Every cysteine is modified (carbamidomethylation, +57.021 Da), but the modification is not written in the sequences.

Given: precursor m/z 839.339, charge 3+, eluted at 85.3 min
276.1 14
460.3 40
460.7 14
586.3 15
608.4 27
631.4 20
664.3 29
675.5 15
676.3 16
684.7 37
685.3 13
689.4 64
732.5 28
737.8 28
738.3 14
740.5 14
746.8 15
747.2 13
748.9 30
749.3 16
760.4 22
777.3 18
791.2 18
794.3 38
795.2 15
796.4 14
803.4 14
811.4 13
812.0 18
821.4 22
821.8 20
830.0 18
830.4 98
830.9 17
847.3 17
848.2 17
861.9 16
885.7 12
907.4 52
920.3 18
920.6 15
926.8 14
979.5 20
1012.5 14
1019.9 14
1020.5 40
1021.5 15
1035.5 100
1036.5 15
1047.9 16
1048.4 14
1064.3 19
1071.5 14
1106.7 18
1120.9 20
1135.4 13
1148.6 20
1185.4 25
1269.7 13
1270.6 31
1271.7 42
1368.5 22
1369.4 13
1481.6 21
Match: NADM(ox)SEDM(ox)QQDAIDCATQALEK, probability 90%
Chemical formula: C97H158N28O44S3
Monoisotopic mass: 2515.0149 Da
Bond coverage: 10 of 21
Taxon: Prymnesium parvum
Residues the ladder does not order: N1-E6, D7-A12, T17-Q18
Interpreted peaks:
  276.1 y2
  460.3 y4
  460.7 y8^2
  664.3 b6
  684.7 b12^2
  689.4 y6
  760.4 y7
  926.8 y16^2
  1019.9 b18-18^2
  1035.5 y9
  1036.5 y9 iso1
  1064.3 b19^2
  1120.9 b20^2
  1148.6 y10
  1185.4 b21^2
  1368.5 b12
  1369.4 b12 iso1
  1481.6 b13

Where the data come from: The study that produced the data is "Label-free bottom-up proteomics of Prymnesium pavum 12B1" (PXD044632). This one is from Prymnesium parvum. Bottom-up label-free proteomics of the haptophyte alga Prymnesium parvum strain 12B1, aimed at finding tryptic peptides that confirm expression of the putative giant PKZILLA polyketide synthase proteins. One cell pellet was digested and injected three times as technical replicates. Recorded for this sample: strain: 12B1; material: lyophilized cell pellet; extract: tryptic peptides (urea/SDS lysate). Digestion of the proteins employed trypsin. Instrument: Orbitrap Fusion, CID. The fragment scans are low resolution (about ±0.5 m/z).